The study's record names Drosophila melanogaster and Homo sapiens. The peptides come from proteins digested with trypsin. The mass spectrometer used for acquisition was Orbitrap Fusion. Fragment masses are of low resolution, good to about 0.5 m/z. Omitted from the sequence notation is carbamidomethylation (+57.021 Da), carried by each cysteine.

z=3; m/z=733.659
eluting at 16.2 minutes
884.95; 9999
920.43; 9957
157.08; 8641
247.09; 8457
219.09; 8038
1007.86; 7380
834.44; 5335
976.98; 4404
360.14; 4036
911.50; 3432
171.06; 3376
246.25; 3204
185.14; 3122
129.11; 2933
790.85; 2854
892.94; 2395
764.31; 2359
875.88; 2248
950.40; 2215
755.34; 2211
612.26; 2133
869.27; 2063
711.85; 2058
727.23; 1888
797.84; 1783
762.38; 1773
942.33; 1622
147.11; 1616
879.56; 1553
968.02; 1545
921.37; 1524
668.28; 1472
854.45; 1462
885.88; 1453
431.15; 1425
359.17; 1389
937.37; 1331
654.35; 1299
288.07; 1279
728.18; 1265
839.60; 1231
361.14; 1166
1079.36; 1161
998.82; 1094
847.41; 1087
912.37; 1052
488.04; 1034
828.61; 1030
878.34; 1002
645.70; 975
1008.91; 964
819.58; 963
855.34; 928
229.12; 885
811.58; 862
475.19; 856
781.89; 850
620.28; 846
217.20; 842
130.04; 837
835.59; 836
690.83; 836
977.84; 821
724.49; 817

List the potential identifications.
DMLATSASDVEHSQDHNDVK (confident)

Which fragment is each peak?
{"129.11": "y(1)-H2O", "147.11": "y(1)", "219.09": "a(2)", "229.12": "y(2)-NH3 or b(2)-H2O", "246.25": "y(2)", "247.09": "b(2)", "360.14": "b(3)", "361.14": "y(3)", "431.15": "b(4)", "475.19": "y(4)", "612.26": "y(5)", "620.28": "b(12)-H2O 2+", "654.35": "y(11) 2+", "711.85": "y(12) 2+", "727.23": "y(6)", "755.34": "y(13) 2+", "790.85": "y(14) 2+", "834.44": "y(15) 2+", "855.34": "y(7)", "884.95": "y(16) 2+", "920.43": "y(17) 2+", "942.33": "y(8)", "976.98": "y(18) 2+", "1079.36": "y(9)"}

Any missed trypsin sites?
The peptide contains none.

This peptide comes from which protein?
Transcription factor cwo (cwo, Q9VGZ5, Drosophila melanogaster), residues 204 to 223; number of other genes with the same peptide: 2.

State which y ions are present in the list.
y1, y2, y3, y4, y5, y6, y7, y8, y9, y11, y12, y13, y14, y15, y16, y17 and y18.